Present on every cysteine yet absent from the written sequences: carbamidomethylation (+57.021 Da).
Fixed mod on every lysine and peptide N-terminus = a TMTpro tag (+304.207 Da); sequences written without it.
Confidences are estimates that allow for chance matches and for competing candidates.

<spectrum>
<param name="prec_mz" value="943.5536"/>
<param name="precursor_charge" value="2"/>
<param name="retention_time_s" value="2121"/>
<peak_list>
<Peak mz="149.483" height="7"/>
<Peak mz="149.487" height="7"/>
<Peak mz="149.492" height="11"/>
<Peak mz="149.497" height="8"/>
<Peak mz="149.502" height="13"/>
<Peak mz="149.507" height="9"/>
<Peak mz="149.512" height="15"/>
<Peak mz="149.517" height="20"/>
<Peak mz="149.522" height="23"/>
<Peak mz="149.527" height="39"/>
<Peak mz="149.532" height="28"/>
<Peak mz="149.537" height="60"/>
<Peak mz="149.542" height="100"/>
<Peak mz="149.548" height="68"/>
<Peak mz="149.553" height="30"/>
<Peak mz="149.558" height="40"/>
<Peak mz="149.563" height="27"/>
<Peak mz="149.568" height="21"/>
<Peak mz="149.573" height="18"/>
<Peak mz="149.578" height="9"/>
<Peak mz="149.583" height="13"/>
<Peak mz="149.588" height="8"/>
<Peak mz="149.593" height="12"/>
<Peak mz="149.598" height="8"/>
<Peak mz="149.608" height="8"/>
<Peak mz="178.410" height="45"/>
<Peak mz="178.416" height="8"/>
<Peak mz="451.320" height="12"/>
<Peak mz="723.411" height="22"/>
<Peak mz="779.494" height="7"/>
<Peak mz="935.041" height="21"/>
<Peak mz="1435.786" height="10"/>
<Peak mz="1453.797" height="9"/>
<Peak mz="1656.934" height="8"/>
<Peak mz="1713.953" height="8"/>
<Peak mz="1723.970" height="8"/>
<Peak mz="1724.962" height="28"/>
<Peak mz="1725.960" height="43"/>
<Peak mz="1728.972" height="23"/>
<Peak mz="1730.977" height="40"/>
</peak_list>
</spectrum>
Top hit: RFDEAALSIQK (90%)
Mods: only the fixed ones; Monoisotopic mass: 1885.0918 Da; Error: +0.4 ppm; Bonds covered: 3 of 10; Organism: Homo sapiens; Neutral mass: 1885.093 Da
Peak assignments: 451.320: y1 | 779.494: y4 | 723.411: b3 | 1435.786: b10 | 935.041: precursor-NH3²⁺

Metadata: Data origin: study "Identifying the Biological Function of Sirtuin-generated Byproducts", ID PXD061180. The origin of the sample is Homo sapiens. Experimental condition: strain: HCT116; material: cell lysate; extract: soluble fraction after 48-58 °C heat gradient; multiplexed treatments: water control, O-acetyl-ADP-ribose, ADP-ribose, nicotinamide, NAD, AMP (1 mM each). The protease here was trypsin. The peptide ions were fragmented by HCD; the mass spectrometer was Orbitrap Fusion Lumos.